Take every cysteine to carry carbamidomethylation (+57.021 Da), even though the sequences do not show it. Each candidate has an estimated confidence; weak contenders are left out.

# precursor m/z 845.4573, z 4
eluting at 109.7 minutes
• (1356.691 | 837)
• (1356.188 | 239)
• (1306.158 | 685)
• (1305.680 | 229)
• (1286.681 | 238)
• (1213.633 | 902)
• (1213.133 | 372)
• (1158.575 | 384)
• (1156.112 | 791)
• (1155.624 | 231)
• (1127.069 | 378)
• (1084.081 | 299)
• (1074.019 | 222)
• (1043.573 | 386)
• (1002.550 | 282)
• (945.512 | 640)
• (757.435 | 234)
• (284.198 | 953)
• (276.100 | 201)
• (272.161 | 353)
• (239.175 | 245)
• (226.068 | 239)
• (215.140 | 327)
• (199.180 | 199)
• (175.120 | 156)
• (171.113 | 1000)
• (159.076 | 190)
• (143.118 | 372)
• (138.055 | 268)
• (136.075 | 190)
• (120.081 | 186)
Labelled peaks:
- 120.08: Imm-F
- 136.08: Imm-Y
- 143.12: a2+
- 159.08: int. TG
- 171.11: b2+
- 175.12: y1+
- 215.14: int. IT
- 272.16: int. ITG
- 284.20: b3+
- 945.51: y16++
- 1043.57: y9+
- 1155.62: y20++
- 1213.13: y21++
- 1213.63: b13+
- 1286.68: y11+
- 1305.68: y23++
- 1356.19: y24++
Possible identities:
1. VALITGITGQDGSYLTEFLLDKGYEVHGLIR - 90%
Chemical formula: C154H244N38O47 | Share of listed intensity explained: 57% | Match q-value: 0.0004 | From protein: GDP-mannose 4,6-dehydratase (A0A3Q7FVH6) | Position in protein: 19-49 | Order not fixed by the main ion series: V1-A2, I4-I7, G9-Q10, G12-S13, Y14-L15, T16-L20, D21-K22, G23-I30

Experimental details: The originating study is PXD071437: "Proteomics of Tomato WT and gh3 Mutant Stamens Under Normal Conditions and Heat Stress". The sample under study is from Solanum lycopersicum. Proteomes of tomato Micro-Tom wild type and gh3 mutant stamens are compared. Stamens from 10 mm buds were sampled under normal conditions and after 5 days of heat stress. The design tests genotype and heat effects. The sample: strain: Micro-Tom; material: stamens from 10 mm floral buds. Proteins were proteolysed with trypsin. Acquired on Q Exactive.